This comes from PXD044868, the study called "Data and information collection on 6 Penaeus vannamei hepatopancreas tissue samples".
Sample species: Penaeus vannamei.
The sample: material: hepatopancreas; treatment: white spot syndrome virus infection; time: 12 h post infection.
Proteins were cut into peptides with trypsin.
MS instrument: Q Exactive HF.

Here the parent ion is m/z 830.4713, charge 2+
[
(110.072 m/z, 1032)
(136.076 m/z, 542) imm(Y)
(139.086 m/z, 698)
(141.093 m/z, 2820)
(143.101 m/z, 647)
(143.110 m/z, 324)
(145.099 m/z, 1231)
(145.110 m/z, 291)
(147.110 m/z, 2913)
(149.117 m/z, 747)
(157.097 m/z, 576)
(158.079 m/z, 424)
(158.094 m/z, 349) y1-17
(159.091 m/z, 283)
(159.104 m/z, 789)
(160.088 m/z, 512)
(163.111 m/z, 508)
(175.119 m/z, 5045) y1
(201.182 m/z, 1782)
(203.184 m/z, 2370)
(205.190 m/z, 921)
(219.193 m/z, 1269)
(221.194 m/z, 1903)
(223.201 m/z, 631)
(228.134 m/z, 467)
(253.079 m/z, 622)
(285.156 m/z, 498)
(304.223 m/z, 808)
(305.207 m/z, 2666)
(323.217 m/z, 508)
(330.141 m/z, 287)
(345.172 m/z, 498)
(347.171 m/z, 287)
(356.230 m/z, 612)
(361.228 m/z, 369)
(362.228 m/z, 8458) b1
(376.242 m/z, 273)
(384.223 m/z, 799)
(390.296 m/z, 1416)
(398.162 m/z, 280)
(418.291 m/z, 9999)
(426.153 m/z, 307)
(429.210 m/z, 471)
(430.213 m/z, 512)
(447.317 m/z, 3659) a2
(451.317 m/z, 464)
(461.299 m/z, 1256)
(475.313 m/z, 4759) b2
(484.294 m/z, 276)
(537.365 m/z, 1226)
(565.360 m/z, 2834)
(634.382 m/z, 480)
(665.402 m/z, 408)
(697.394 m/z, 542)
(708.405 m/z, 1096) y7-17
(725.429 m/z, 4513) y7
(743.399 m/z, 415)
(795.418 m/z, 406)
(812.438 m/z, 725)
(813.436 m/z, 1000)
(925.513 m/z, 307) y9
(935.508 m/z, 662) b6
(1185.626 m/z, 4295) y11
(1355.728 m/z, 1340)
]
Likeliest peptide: (+304.21)-GIPYAEPPVGSLR
Confidence: low, 50%
Competing matches: none
Precursor neutral mass: 1658.928 Da